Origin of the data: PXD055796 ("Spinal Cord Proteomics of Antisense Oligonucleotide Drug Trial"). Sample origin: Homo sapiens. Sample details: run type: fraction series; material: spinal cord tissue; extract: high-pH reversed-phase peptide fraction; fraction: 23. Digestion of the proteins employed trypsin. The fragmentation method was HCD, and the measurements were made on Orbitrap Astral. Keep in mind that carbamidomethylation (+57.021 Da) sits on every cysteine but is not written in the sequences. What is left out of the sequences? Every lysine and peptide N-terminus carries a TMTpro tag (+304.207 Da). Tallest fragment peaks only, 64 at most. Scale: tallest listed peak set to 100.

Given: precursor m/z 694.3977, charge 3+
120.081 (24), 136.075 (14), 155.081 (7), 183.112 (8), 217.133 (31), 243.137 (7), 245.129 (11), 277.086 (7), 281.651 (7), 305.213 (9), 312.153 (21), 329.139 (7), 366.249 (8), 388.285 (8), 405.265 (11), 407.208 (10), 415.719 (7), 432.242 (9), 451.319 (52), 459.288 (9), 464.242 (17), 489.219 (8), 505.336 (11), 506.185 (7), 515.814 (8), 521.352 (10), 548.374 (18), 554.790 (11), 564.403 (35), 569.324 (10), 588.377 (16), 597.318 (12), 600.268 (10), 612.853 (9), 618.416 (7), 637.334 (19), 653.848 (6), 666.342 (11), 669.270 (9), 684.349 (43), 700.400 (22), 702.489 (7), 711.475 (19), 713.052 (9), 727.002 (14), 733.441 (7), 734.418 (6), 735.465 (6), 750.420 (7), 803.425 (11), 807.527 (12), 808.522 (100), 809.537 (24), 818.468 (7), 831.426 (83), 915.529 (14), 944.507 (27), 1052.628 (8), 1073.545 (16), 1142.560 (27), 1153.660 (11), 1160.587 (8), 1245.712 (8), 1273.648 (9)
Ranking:
#1 YESFIESLPFLK	99%
Modifications: only the fixed ones
Theoretical neutral mass: 2080.1742 Da
Mass error: -1.4 ppm
Intensity explained: 55%
Bond coverage: 10 of 11
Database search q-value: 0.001
Observed mass: 2080.171 Da
Ions assigned:
808.522 → y4
831.426 → b4
451.319 → y1
684.349 → b3
564.403 → y2
217.133 → int(PF-CO)
1142.560 → b7-H2O
944.507 → b5
120.081 → imm F
711.475 → y3
1073.545 → b6
136.075 → imm Y
597.318 → b2
803.425 → a4
245.129 → int(PF)
666.342 → b3-H2O
569.324 → a2
1273.648 → b8
305.213 → tag ion
1160.587 → b7
734.418 → y10-NH3²⁺